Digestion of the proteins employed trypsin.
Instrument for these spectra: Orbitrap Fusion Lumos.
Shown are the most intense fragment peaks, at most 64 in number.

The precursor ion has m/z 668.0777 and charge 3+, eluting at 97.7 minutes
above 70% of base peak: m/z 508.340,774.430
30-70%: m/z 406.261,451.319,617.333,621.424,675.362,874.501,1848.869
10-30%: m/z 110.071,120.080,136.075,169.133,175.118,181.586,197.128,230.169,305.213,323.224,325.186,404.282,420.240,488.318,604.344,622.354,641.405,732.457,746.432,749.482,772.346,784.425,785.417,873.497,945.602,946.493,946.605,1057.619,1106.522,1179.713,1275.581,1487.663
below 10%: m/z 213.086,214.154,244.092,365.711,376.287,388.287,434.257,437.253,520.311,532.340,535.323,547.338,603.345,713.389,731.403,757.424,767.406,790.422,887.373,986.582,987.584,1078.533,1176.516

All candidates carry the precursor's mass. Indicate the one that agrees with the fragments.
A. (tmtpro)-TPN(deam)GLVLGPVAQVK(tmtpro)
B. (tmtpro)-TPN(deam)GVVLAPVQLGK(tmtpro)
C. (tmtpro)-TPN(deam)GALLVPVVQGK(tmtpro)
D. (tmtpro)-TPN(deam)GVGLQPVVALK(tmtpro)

Choice B, (tmtpro)-TPN(deam)GVVLAPVQLGK(tmtpro). How many b and y ions match? 6 for A, 11 for B, 4 for C and 4 for D.

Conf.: 0.95
Explained peaks: 305.213 tag ion | 325.186 int. PVQ | 406.261 b1 | 451.319 y1 | 508.340 y2 | 621.424 y3 | 675.362 b4 | 732.457 y4-NH3 | 746.432 a5 | 749.482 y4 | 774.430 b5 | 873.497 b6 | 945.602 y6 | 986.582 b7 | 987.584 b7 M+1 | 1057.619 b8